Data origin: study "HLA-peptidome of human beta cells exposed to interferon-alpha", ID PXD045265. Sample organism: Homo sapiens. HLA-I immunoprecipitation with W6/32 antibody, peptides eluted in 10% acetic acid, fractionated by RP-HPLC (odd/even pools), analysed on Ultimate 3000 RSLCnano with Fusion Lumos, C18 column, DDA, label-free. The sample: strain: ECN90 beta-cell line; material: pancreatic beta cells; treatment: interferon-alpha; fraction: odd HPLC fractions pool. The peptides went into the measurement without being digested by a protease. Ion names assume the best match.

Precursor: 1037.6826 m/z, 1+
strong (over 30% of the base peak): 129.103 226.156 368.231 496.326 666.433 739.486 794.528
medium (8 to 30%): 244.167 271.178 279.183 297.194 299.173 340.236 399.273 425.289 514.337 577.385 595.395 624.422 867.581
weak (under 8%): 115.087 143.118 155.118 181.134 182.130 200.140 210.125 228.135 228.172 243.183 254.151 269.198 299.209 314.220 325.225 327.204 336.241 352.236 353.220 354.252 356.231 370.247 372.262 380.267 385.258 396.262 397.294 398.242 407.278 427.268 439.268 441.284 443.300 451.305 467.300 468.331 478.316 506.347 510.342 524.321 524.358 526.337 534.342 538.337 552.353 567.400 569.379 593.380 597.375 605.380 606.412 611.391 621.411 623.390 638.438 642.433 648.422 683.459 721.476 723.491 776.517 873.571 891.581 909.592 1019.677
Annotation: 244.167 y2; 372.262 y3; 443.300 y4; 514.337 y5; 642.433 y6; 739.486 y7; 867.581 y8; 299.209 b3; 396.262 b4; 524.358 b5; 595.395 b6; 666.433 b7; 794.528 b8; 891.581 b9; 129.103 y1-H2O; 226.156 y2-H2O; 354.252 y3-H2O; 425.289 y4-H2O; 506.347 b5-H2O; 577.385 b6-H2O; 648.422 b7-H2O; 776.517 b8-H2O; 873.571 b9-H2O; 143.118 a2; 567.400 a6; 638.438 a7; 1019.677 precursor-H2O; 271.178 int(KAA); 297.194 int(PKA); 325.225 int(VKP); 368.231 int(PKAA); 399.273 int(KAAK); 496.326 int(PKAAK); 593.380 int(PKAAKP)
Rank 1: AVKPKAAKPK (very high)
Bond coverage: 8 of 9
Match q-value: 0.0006
Precursor neutral mass: 1036.675 Da
Residues the ladder does not order: A1-V2